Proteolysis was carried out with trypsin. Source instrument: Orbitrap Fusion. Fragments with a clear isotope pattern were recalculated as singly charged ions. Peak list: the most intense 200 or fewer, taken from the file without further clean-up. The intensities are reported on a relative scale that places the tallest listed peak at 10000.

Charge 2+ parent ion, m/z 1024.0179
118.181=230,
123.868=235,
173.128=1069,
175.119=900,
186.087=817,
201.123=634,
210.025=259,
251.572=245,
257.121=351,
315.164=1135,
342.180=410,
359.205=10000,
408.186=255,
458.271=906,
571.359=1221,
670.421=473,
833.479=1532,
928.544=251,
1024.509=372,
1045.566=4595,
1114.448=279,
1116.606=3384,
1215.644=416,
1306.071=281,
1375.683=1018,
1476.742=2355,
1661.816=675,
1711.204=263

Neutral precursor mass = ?
A neutral mass of 2046.021 Da follows from (m/z − 1.00728) × 2.

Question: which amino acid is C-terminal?
Arginine (R)

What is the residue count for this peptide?
Its length is 19 residues.

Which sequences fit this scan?
SLNAGQTC(cam)VAPDYVLVPSR - high, 99%

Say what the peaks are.
y3 (359.205); y9 (1045.566); y10 (1116.606); y13 (1476.742); y7 (833.479); y5 (571.359); b3 (315.164); a2 (173.128); y12 (1375.683); y4 (458.271); y1 (175.119); internal NA (186.087); y15 (1661.816); b2 (201.123); y6 (670.421); y3-NH3 (342.180); internal AGQ (257.121)

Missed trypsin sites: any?
There are none.

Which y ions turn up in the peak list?
y1, y3, y4, y5, y6, y7, y9, y10, y12, y13 and y15.

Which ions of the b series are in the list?
b2 and b3.